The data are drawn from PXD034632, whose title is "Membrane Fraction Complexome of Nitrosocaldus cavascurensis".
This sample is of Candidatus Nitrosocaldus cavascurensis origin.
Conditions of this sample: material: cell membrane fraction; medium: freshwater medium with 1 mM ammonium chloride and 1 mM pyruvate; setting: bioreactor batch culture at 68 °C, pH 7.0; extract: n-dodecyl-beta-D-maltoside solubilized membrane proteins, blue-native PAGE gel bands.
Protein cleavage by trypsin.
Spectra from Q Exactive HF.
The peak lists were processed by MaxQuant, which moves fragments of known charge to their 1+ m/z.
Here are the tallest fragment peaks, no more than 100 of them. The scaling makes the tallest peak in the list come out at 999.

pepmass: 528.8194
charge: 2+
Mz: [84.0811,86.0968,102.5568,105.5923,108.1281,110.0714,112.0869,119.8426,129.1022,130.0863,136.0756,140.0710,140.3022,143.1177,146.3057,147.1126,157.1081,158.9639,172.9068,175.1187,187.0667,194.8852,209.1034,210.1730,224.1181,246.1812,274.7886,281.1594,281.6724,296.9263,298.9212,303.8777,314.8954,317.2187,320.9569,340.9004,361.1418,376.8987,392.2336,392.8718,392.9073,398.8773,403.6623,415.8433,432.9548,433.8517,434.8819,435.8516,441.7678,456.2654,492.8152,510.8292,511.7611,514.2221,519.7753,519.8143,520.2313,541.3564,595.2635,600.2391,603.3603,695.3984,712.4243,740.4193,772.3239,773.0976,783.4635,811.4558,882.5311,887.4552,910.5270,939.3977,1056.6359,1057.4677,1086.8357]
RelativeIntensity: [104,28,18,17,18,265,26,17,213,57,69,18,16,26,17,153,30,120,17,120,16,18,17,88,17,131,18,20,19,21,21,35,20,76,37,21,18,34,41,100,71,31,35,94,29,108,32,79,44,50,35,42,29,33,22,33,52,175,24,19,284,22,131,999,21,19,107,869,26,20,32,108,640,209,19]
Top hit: RIVYAHAVK
Conf.: strong
Formula: C49H81N15O11 | Precursor mass error: +0.2 ppm | Explained intensity: 64% | Backbone bonds with an ion: 4 of 8 | Protein match: ABC-type dipeptide/oligopeptide/nickel transport system, permease component (NCAV_1567, A0A2K5ASW4) | Observed mass: 1055.624 Da | Order not shown by the fragments: R1-A5
Assignments: imm. K-NH3 84.0811, imm. L/I 86.0968, imm. H 110.0714, imm. R-NH3 112.0869, y1-H2O 129.1022, y1-NH3 130.0863, imm. Y 136.0756, y1 147.1126, AH internal 209.1034, y2 246.1812, y3 317.2187, parent-H2O^2+ 519.8143, b5 603.3603, a6 712.4243, b6 740.4193, a7 783.4635, b7 811.4558, a8 882.5311, b8 910.5270, parent 1056.6359